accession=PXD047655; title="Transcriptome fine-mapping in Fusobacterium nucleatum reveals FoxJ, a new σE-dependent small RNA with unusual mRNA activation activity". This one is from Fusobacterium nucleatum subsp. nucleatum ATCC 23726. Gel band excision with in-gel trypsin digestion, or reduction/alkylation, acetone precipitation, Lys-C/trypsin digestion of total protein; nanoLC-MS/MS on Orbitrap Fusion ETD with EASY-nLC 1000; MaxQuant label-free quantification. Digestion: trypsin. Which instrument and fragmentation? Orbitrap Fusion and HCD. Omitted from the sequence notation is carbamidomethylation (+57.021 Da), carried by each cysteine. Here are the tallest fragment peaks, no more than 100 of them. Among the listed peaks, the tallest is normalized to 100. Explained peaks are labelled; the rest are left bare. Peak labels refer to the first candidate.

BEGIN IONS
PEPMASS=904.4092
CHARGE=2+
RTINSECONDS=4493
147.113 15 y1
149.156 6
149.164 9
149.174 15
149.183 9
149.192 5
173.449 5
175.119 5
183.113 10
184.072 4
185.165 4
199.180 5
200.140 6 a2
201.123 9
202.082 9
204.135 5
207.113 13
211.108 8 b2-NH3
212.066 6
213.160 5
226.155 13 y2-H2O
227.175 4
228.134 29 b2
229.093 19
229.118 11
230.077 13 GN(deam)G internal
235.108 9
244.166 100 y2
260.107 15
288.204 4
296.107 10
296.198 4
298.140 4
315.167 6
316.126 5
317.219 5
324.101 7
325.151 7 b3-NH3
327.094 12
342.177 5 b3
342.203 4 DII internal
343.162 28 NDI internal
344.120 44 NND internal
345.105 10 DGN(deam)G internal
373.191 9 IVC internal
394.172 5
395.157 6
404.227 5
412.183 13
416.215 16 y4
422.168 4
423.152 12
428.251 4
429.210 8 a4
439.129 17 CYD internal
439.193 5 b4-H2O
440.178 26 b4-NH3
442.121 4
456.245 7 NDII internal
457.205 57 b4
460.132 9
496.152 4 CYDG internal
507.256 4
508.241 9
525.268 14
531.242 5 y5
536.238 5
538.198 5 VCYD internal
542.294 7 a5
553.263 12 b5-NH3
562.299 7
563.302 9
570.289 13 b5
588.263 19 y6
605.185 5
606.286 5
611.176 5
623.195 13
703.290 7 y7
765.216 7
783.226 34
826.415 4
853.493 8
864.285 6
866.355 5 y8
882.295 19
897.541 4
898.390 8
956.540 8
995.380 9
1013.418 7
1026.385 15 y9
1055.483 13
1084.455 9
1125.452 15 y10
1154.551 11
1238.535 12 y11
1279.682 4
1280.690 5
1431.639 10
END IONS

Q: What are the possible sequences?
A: INNDIIVCYDGN(deam)GDPK
How sure: 99%